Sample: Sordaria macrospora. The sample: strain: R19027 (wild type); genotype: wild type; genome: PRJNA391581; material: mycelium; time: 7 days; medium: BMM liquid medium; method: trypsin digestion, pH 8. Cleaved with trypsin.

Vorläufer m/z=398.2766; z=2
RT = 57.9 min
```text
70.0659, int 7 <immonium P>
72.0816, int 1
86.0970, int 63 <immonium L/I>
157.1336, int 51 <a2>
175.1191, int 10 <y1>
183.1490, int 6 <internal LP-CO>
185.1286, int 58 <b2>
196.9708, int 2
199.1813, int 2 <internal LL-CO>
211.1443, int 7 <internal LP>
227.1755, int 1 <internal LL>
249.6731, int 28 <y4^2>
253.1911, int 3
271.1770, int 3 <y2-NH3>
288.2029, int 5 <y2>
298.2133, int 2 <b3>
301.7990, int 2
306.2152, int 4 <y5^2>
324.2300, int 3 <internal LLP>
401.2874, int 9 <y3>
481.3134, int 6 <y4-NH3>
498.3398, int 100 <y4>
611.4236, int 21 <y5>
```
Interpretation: ALLPLIR
Certainty: 0.50
Other candidates: AIIPLLR [0.50]
Mass alone cannot separate the I and L versions.
Measured neutral mass: 794.539 Da